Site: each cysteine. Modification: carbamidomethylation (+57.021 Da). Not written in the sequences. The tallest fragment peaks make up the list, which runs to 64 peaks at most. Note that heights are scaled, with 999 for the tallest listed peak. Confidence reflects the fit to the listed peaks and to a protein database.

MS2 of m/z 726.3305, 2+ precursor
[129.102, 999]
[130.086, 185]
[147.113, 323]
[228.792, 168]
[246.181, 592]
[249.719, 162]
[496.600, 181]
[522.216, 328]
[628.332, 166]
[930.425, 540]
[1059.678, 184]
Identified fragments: {"y1-H2O": 129.102, "y1-NH3": 130.086, "y1": 147.113, "y2": 246.181, "b4": 522.216, "y8": 930.425}
Best candidate: KYDDPDLEDDVK
ID confidence: 90%
Other candidates: none found
PTMs: none; Monoisotopic mass: 1450.6464 Da; Error: +0.1 ppm; Intensity explained: 78%; Cleavages seen: 3 of 11; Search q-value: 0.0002; Source protein: Probable V-type proton ATPase subunit H 2 (vha-15, Q22494); Taxon: Caenorhabditis elegans; Order taken from the database: K1-D4, P5-D10

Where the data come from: Sample species: Caenorhabditis elegans. Conditions of this sample: material: whole animals, neuronal proteins labelled by TurboID; genotype: pkc-1(nj3) loss of function; pan-neuronal TurboID; time: young adult; extract: streptavidin-enriched proteins, total peptides. Peptides were generated by digestion with trypsin. Run on Q Exactive HF, fragmented with HCD.